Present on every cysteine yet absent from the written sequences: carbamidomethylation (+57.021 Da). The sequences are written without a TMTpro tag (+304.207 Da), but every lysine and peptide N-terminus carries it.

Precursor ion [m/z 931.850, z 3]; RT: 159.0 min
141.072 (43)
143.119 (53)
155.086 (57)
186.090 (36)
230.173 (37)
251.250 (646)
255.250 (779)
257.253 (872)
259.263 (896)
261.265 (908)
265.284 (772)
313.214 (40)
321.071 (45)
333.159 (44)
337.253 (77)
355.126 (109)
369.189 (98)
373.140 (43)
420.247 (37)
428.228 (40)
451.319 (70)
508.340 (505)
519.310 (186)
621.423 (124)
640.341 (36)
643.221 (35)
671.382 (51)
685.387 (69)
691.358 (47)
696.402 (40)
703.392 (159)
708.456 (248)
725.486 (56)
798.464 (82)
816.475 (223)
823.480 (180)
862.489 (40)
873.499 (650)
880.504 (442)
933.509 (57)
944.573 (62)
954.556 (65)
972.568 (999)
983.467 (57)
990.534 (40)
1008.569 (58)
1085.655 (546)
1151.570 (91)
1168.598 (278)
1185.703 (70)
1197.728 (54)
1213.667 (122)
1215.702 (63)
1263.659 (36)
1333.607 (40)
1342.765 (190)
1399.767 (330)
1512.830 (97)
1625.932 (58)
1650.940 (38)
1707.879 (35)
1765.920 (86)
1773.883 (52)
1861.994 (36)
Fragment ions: 451.319 -> y1; 508.340 -> y2; 621.423 -> y3; 708.456 -> y4; 823.480 -> y5; 880.504 -> y6; 1008.569 -> y7; 1168.598 -> y8; 420.247 -> b1; 519.310 -> b2; 703.392 -> b4; 816.475 -> b5; 873.499 -> b6; 972.568 -> b7; 1085.655 -> b8; 1342.765 -> b10; 1399.767 -> b11; 1625.932 -> b13; 862.489 -> y6-H2O; 1151.570 -> y8-NH3; 1263.659 -> y9-H2O; 685.387 -> b4-H2O; 798.464 -> b5-H2O; 954.556 -> b7-H2O; 944.573 -> a7
Matches: {"DVPSLGVLQEGLLCQGDSLGK": "99%"}
PTMs: only the fixed ones; Formula: C109[13C]14H207N27[15N]4O39S; Calculated monoisotopic mass: 2792.5239 Da; Share of listed intensity explained: 46%; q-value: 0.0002; Observed mass: 2792.528 Da; Order taken from the database: P3-S4, Q9-E10

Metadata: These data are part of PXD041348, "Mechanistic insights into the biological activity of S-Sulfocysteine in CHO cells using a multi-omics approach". Sample origin: Cricetulus griseus. The sample: run type: fraction series; strain: CHO-K1 GS; material: cells; extract: tryptic peptides, high pH reversed-phase fraction; fraction: fraction 3. Enzyme: trypsin. Mass spectrometer used: timsTOF Pro.